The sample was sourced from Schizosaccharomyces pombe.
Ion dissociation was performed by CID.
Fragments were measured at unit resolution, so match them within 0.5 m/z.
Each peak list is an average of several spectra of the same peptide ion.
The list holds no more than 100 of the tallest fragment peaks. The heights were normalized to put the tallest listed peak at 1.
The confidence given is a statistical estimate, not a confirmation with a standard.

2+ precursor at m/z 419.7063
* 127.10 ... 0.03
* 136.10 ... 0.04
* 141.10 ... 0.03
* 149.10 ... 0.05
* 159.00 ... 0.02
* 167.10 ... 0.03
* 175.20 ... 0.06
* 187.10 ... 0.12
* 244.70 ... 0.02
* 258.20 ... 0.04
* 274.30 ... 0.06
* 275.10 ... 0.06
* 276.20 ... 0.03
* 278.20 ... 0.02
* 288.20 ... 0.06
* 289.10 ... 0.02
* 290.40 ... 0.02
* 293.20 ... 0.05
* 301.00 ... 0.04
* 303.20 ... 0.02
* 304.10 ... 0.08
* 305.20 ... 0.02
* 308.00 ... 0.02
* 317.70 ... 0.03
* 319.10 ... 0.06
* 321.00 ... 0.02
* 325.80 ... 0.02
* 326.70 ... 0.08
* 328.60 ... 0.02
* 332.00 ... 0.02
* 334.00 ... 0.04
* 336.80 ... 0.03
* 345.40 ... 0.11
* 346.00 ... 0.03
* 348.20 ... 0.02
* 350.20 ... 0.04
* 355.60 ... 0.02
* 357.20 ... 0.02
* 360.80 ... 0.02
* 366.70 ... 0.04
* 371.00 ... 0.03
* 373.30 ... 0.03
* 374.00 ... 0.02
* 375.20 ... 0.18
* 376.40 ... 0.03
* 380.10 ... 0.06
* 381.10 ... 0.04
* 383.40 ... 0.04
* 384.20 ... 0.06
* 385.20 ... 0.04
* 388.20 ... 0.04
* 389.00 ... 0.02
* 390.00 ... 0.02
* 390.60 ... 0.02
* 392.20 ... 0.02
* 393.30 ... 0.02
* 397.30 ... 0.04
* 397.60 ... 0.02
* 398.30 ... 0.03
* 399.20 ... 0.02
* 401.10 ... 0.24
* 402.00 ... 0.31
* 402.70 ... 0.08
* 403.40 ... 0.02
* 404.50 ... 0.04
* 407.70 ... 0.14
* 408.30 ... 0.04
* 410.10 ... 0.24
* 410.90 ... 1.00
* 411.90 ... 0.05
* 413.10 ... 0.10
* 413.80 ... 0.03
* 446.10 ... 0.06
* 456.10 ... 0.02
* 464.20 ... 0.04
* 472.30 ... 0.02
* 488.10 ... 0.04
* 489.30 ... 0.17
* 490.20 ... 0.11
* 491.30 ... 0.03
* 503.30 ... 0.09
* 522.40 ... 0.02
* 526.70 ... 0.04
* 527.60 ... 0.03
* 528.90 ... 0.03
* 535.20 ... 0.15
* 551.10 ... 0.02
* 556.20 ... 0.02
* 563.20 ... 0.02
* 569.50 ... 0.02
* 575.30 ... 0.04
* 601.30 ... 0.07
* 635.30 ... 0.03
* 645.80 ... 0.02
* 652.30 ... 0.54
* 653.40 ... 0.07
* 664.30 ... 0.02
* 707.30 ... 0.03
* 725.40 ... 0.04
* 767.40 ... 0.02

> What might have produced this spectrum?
{"ADYNSIR": "99%"}

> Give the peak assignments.
immonium Y: 136.10
a2: 159.00
y1: 175.20
b2: 187.10
y2: 288.20
y5++: 326.70
b3: 350.20
y3: 375.20
y3 M+1: 376.40
precursor-H2O++: 410.90
b4: 464.20
y4: 489.30
y5: 652.30
y5 M+1: 653.40
b6: 664.30

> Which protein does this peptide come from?
ERAD-associated E3 ubiquitin-protein ligase hrd1 (hrd1, O74757), residues 588 to 594.

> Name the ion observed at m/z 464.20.
m/z 464.20: b4, the first 4 residues (ADYN), charge 1+.